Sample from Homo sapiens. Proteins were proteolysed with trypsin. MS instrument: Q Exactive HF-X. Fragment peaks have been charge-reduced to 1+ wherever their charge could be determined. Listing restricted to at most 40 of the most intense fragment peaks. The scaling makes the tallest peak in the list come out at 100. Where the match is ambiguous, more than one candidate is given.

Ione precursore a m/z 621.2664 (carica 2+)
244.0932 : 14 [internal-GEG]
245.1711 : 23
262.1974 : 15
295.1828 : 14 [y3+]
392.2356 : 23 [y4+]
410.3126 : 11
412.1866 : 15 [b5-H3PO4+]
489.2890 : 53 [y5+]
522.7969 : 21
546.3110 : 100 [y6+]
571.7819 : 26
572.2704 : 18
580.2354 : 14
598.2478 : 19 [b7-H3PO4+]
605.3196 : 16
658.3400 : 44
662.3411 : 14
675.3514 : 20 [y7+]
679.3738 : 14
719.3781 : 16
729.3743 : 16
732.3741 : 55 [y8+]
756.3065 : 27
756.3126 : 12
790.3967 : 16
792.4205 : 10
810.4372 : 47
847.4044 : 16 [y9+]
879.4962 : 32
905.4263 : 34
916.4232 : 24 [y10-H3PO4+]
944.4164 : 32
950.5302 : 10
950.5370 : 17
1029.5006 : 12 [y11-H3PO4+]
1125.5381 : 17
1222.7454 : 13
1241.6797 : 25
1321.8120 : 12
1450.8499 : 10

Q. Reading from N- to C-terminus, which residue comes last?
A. Arginine, symbol R.

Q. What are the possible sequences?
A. GGLS(ph)DGEGPPGGR(+6)
Conf.: firm, 99%
Other contenders: none found

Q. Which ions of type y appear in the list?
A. y3, y4, y5, y6, y7, y8 and y9.

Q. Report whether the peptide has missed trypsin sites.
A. No site was missed.

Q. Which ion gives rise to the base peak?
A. m/z 546.3110 corresponds to y6+, i.e. the last 6 residues (GPPGGR), charge 1+.

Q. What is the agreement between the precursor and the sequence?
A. The mass error is +0.1 ppm, as the calculated m/z is 621.2663.